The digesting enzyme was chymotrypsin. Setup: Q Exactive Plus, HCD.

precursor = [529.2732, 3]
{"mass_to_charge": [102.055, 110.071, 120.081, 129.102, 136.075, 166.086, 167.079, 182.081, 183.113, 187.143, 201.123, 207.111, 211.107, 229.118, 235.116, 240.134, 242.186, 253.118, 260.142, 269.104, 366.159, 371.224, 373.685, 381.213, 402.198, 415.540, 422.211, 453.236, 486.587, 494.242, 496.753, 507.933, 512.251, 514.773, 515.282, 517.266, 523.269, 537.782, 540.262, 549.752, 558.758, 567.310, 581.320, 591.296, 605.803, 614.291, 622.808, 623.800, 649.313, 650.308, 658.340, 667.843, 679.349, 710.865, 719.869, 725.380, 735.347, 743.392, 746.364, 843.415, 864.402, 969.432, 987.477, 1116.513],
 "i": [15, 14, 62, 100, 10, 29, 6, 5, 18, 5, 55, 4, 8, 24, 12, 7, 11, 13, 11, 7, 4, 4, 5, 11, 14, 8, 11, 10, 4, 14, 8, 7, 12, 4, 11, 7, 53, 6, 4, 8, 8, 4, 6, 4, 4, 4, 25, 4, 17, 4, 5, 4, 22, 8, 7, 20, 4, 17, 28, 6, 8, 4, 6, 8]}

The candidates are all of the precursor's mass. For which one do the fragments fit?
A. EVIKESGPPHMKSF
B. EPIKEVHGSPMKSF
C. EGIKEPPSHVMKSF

Candidate A.

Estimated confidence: near certain
Peak labels: a1 (102.06) | H immonium (110.07) | F immonium (120.08) | y1 (166.09) | a2 (201.12) | b2-H2O (211.11) | b2 (229.12) | int(PH) (235.12) | int(IK) (242.19) | y2 (253.12) | int(MK) (260.14) | int(HM) (269.10) | int(PHM) (366.16) | y6^2 (373.69) | y3 (381.21) | int(KESG) (402.20) | y11^3 (415.54) | y7^2 (422.21) | y12^3 (453.24) | y9^2 (494.24) | y4 (512.25) | precursor-H2O^3 (523.27) | b10^2 (537.78) | y10-H2O^2 (549.75) | y10^2 (558.76) | y11-NH3^2 (614.29) | y11^2 (622.81) | y5 (649.31) | b12-H2O^2 (658.34) | y12^2 (679.35) | b13^2 (710.87) | b7-H2O (725.38) | b7 (743.39) | y6 (746.36) | y7 (843.42) | y9 (987.48) | y10 (1116.51)